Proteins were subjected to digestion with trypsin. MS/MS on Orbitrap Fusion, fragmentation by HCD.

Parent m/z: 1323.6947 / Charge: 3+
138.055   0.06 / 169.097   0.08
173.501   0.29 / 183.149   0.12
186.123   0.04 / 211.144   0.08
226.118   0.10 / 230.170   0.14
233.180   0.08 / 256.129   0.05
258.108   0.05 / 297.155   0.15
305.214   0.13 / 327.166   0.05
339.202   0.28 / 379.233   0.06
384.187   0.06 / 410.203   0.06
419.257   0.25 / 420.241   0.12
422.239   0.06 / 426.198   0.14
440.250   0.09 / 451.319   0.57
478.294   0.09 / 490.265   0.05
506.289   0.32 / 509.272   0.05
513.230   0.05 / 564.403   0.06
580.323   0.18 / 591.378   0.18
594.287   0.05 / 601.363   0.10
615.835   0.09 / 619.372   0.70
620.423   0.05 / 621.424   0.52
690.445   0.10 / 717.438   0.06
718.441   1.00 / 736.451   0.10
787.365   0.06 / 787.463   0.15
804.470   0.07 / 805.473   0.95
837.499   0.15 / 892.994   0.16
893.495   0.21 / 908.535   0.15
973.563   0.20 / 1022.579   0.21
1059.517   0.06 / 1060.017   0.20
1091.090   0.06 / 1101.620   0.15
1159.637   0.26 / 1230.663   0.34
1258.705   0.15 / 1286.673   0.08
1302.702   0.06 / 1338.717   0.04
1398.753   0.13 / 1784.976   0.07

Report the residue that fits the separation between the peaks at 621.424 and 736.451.
Peak-to-peak difference 115.027; matches aspartate (D), residue mass 115.027.

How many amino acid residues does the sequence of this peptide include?
Peptide length = 32 residues.

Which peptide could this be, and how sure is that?
[+304.2071]-NSLVSPAQEPAPLQTAM[+15.9949]EPQTTVVHNATDGIK[+304.2071]
Reliability: 99%

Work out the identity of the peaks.
169.097 = internal-PA; 183.149 = internal-PL-CO; 211.144 = internal-PL; 226.118 = internal-PQ; 256.129 = internal-SPA; 258.108 = internal-QE; 297.155 = internal-PAQ; 305.214 = cleaved tag; 327.166 = internal-PQT; 339.202 = internal-PLQ; 379.233 = internal-PAPL; 384.187 = internal-SPAQ; 419.257 = b1; 426.198 = internal-PAQE; 440.250 = internal-PLQT; 451.319 = y1; 478.294 = a2; 506.289 = b2; 564.403 = y2; 580.323 = y8(2+); 591.378 = a3; 594.287 = internal-PAQEPA; 601.363 = b3-H2O; 619.372 = b3; 621.424 = y3; 690.445 = a4; 718.441 = b4; 736.451 = y4; 787.463 = b5-H2O; 805.473 = b5; 837.499 = y5; 892.994 = y14(2+); 893.495 = y14(2+)+i; 908.535 = y6; 973.563 = b7; 1022.579 = y7; 1101.620 = b8; 1159.637 = y8; 1230.663 = b9; 1258.705 = y9; 1398.753 = b11; 1784.976 = y14

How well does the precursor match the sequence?
Computed m/z 1323.7010, giving -4.7 ppm error.

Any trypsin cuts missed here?
Missed cleavages: none.

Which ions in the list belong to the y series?
y1, y2, y3, y4, y5, y6, y7, y8, y9 and y14.

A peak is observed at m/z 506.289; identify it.
m/z 506.289 corresponds to b2, i.e. the first 2 residues (NS), charge 1+.